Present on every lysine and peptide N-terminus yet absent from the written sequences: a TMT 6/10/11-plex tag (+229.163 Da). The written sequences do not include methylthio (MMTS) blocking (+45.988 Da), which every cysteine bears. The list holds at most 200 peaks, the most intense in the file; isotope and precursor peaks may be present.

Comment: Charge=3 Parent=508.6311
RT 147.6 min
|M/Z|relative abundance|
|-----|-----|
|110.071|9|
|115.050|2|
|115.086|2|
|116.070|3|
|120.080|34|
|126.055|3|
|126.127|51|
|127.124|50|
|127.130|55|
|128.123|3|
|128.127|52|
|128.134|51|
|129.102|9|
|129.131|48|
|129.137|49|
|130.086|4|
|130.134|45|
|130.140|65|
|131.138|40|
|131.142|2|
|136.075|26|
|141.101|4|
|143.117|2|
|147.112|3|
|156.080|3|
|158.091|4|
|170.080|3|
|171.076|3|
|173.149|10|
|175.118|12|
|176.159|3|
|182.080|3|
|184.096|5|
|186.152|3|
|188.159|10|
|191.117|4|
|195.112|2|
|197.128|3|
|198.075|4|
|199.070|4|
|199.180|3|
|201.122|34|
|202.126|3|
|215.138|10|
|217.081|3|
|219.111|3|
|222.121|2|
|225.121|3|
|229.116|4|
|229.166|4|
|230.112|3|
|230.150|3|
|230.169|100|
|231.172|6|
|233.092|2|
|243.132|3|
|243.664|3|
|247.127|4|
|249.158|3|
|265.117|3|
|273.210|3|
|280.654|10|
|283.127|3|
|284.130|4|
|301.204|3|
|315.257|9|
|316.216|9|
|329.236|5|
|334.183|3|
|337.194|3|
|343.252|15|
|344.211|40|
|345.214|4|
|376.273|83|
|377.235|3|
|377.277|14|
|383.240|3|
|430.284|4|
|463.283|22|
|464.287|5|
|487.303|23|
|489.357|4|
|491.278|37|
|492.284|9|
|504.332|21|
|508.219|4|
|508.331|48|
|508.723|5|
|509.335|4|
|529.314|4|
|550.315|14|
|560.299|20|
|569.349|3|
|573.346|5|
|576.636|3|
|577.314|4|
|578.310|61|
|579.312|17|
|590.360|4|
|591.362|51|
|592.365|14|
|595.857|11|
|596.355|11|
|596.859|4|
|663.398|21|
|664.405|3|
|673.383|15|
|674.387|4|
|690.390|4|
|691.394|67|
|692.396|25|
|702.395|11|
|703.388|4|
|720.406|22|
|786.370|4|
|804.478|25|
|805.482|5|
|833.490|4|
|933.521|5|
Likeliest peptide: NFSLLESQK
Conf.: 99%
Lower-ranked matches: nothing close
Mods: only the fixed ones
Calculated monoisotopic mass: 1522.8761 Da
Explained intensity: 79%
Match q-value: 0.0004
Observed mass: 1522.871 Da
Annotated peaks:
120.08	imm. F
126.13	tag reporter
127.12	tag reporter
127.13	tag reporter
128.12	tag reporter
128.13	tag reporter
128.13	tag reporter
129.13	tag reporter
129.14	tag reporter
130.13	tag reporter
130.14	tag reporter
131.14	tag reporter
131.14	tag reporter
199.07	internal ES-H2O
201.12	internal SL
202.13	internal SL iso1
215.14	internal LE-CO
217.08	internal ES
225.12	internal LE-H2O
230.17	whole tag
231.17	whole tag iso1
243.13	internal LE
316.22	a(1)+
344.21	b(1)+
345.21	b(1)+ iso1
376.27	y(1)+
377.28	y(1)+ iso1
463.28	a(2)+
464.29	a(2)+ iso1
487.30	y(2)-NH3+
491.28	b(2)+
492.28	b(2)+ iso1
504.33	y(2)+
550.32	a(3)+
560.30	b(3)-H2O+
573.35	y(3)-H2O+
578.31	b(3)+
579.31	b(3)+ iso1
591.36	y(3)+
592.37	y(3)+ iso1
663.40	a(4)+
664.41	a(4)+ iso1
673.38	b(4)-H2O+
674.39	b(4)-H2O+ iso1
691.39	b(4)+
692.40	b(4)+ iso1
702.40	y(4)-H2O+
720.41	y(4)+
804.48	b(5)+
805.48	b(5)+ iso1
833.49	y(5)+
933.52	b(6)+

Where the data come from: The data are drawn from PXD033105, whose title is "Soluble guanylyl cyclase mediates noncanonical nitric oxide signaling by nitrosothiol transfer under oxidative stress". Organisms in this study: Mus musculus and Rattus norvegicus. Digestion of the proteins employed trypsin. Acquisition was done on Q Exactive HF.